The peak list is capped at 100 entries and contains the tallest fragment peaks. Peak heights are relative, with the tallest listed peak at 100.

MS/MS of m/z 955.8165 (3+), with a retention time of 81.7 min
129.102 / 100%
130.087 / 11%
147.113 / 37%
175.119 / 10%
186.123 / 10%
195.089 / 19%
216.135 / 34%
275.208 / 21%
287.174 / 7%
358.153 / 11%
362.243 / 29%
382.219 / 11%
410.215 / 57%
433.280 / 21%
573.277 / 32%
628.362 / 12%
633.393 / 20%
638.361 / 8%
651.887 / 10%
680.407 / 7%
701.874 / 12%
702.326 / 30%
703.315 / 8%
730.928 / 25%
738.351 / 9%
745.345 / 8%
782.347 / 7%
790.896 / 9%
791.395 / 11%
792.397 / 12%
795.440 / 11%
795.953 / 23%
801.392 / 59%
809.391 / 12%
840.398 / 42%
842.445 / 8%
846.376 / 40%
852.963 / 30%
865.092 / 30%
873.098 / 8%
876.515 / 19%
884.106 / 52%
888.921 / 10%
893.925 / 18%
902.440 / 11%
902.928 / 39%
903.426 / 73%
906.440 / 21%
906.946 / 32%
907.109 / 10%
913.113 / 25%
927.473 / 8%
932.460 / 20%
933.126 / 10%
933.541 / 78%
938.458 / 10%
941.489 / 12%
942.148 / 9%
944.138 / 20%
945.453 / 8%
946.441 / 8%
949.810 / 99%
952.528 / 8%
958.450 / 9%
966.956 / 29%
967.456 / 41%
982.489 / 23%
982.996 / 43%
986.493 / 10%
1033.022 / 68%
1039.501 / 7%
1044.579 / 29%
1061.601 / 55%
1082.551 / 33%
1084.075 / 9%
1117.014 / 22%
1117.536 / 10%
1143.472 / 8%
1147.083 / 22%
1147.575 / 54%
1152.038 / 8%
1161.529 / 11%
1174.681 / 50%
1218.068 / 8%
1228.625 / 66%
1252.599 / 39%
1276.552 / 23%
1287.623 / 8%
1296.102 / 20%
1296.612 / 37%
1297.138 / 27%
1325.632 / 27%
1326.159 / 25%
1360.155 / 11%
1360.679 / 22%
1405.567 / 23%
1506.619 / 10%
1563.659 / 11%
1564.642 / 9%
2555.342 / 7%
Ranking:
1. SKGHYEVTGSDDETGKLQGSGVSLASKK (99%)
Mods: none; Elemental formula: C120H197N35O46; Theoretical neutral mass: 2864.4152 Da; Bond coverage: 21 of 27; From protein: Neuroblast differentiation-associated protein AHNAK (AHNAK, Q09666); Position in protein: 5832-5859; Species: Homo sapiens; Precursor neutral mass: 2864.428 Da; Order not fixed by the main ion series: S1-K2, G9-D11, S20-V22, S23-L24
Fragment matches: 129.10 y1-H2O | 130.09 y1-NH3 | 147.11 y1 | 186.12 int(KG) | 195.09 int(GH) | 216.14 b2 | 275.21 y2 | 287.17 int(TGK) | 358.15 int(GHY) | 362.24 y3 | 382.22 a4 | 410.22 b4 | 433.28 y4 | 573.28 b5 | 633.39 y6 | 651.89 y13^2+ | 680.41 y14^2+ | 702.33 b6 | 730.93 y15^2+ | 782.35 b15^2+ | 795.44 y16^2+ | 801.39 b7 | 846.38 b16^2+ | 852.96 y17^2+ | 865.09 y25^3+ | 876.52 y9 | 884.11 y26^3+ | 893.93 b17-H2O^2+ | 902.44 b8 | 902.93 b17^2+ | 903.43 b17^2+ iso1 | 933.54 y10 | 949.81 p-H2O^3+ | 958.45 b18-NH3^2+ | 966.96 b18^2+ | 967.46 b18^2+ iso1 | 982.49 y20^2+ | 983.00 y20^2+ iso1 | 1033.02 y21^2+ | 1044.58 y11-NH3 | 1061.60 y11 | 1082.55 y22^2+ | 1117.01 b22^2+ | 1147.08 y23^2+ | 1147.58 y23^2+ iso1 | 1152.04 b23-NH3^2+ | 1161.53 b11 | 1174.68 y12 | 1228.63 y24^2+ | 1252.60 b25^2+ | 1276.55 b12 | 1287.62 b26-NH3^2+ | 1296.10 b26^2+ | 1296.61 b26^2+ iso1 | 1297.14 y25^2+ | 1325.63 y26^2+ | 1360.16 b27^2+ | 1405.57 b13 | 1506.62 b14 | 1563.66 b15

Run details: Organism of origin: Homo sapiens. These are HCD spectra.